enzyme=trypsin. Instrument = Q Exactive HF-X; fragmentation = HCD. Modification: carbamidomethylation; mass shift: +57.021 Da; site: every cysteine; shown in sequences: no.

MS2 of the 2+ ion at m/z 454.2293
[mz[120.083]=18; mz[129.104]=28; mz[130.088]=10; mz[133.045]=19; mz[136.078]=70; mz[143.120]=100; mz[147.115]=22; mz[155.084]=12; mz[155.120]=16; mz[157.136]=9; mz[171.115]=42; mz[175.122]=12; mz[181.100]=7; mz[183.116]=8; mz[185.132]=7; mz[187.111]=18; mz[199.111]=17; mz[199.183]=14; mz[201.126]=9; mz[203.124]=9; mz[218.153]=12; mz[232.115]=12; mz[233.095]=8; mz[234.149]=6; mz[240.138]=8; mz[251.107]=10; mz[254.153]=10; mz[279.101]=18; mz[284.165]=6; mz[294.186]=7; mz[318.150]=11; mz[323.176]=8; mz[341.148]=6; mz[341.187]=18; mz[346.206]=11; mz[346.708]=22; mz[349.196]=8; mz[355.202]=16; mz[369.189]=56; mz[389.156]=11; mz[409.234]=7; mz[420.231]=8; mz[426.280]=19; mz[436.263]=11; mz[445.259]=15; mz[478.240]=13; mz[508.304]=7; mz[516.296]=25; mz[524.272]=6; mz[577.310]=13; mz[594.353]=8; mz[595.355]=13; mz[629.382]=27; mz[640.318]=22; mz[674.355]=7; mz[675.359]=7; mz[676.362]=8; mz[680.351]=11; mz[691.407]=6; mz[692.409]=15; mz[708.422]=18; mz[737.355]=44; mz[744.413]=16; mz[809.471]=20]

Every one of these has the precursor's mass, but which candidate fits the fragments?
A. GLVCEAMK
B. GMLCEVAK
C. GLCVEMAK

GLCVEMAK, labeled C.

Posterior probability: 0.99
Ions assigned:
147.12 → y1 +K
218.15 → y2 +A
349.20 → y3 +M
478.24 → y4 +E
577.31 → y5 +V
171.12 → b2 +GL
129.10 → y1-H2O
130.09 → y1-NH3
201.13 → y2-NH3
143.12 → a2
389.16 → int CVE
133.05 → imm C(cam)